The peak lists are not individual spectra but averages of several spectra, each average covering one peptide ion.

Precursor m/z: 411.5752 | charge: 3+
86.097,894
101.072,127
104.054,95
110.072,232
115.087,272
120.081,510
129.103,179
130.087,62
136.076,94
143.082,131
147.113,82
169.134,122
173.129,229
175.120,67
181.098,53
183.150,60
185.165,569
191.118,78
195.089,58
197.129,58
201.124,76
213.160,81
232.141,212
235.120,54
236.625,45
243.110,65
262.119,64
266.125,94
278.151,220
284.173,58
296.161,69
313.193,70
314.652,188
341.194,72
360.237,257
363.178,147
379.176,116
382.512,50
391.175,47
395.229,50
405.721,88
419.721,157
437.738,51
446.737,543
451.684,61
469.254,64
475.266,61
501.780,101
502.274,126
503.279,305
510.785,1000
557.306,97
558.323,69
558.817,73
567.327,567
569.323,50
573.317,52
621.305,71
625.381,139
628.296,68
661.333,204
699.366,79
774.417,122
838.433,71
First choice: VIFREIDGRK
Assignment confidence: secure
Modifications: none
Formula: C55H93N17O15
Bond coverage: 4 of 9
Protein match: Large ribosomal subunit assembly factor BipA (bipA, P0DTT0)
Location: 387-396
Species: Escherichia coli
Residues whose order the peaks leave open: F3-I6, D7-R9
Ion assignments: 86.10 (Imm-L/I), 120.08 (Imm-F), 129.10 (y1-H2O), 130.09 (y1-NH3), 147.11 (y1), 185.17 (a2), 213.16 (b2), 475.27 (y4), 501.78 (y8-H2O++), 502.27 (y8-NH3++), 510.79 (y8++), 558.32 (y9-H2O++), 558.82 (y9-NH3++), 567.33 (y9++)

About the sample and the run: The sample derives from Escherichia coli. Fragmentation was done with HCD.